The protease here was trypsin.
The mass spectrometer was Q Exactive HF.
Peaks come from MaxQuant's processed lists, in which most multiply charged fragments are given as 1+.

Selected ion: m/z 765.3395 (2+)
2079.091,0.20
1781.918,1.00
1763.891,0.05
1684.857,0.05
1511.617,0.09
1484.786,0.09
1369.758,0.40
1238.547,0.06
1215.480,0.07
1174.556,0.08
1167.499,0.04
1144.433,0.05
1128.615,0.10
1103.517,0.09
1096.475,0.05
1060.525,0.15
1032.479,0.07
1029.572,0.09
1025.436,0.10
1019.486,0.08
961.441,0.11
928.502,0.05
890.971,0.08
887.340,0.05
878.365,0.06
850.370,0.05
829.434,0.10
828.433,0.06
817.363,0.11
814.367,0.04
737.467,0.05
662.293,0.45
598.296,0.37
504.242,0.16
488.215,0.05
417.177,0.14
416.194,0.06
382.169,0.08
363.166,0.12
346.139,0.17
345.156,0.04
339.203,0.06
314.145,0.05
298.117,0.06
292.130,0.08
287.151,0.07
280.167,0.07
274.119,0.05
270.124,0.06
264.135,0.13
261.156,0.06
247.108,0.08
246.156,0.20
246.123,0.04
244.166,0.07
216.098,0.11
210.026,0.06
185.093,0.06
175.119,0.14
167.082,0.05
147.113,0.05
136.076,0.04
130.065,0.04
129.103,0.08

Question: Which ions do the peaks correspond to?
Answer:
662.29 → y6
598.30 → y6-CH4SO
246.16 → y2
346.14 → b3-NH3
417.18 → b4-NH3
175.12 → y1
264.14 → a2
363.17 → b3
961.44 → y9-CH4SO
1025.44 → y9
1103.52 → y11-CH4SO
292.13 → b2
1174.56 → y12-CH4SO
1032.48 → y10-CH4SO
878.37 → y8
416.19 → b4-H2O
1238.55 → y12
488.22 → b5-NH3
274.12 → b2-H2O
850.37 → b8-H2O
1096.48 → y10
345.16 → b3-H2O
814.37 → y8-CH4SO
136.08 → imm(Y)
1167.50 → y11

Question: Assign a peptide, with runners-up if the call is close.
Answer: QYAAAFTDPGM(+15.99)DAR (confidence 0.95) / QYAAAFTDP(+15.99)GMDAR (confidence 0.05)
Localization is not certain.

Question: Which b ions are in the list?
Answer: b2 and b3.

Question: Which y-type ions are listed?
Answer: y1, y2, y6, y8, y9, y10, y11 and y12.

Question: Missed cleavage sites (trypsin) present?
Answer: The peptide contains none.

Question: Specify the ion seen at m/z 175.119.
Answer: m/z 175.119 corresponds to y1, i.e. the last residue (R), charge 1+.